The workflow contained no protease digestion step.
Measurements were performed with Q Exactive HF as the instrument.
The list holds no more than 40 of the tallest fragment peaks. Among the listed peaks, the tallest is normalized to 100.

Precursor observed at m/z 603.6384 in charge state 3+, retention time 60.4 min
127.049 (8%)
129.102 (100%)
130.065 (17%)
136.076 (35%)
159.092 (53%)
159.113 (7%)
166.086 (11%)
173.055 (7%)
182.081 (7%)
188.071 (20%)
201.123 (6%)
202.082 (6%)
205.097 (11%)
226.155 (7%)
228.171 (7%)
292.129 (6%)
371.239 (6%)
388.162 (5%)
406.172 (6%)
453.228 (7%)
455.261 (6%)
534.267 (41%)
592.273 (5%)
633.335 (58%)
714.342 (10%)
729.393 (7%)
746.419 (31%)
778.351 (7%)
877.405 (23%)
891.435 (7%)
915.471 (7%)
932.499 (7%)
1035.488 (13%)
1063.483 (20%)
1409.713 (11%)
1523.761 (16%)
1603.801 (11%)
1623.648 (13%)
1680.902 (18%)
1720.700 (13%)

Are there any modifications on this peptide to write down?
Negative.

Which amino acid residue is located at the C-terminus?
Tryptophan (W)

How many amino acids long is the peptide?
15 residues long.

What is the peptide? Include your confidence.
{"GDLNGKEYWLVKNSW": "almost certain"}

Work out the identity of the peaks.
136.08 imm Y, 159.09 imm W, 173.06 b2, 202.08 NS internal, 205.10 y1, 228.17 VK internal, 292.13 y2, 388.16 y3-H2O, 406.17 y3, 534.27 y4, 592.27 EYWL internal, 633.34 y5, 714.34 b7, 729.39 y6-NH3, 746.42 y6, 877.41 b8, 915.47 y7-NH3, 932.50 y7, 1035.49 a9, 1063.48 b9, 1409.71 y11, 1523.76 y12

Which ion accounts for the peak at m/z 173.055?
m/z 173.055 corresponds to b2, i.e. the first 2 residues (GD), charge 1+.

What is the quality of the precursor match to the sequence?
+2.2 ppm, based on a calculated m/z of 603.6371.

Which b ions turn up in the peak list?
b2, b7, b8 and b9.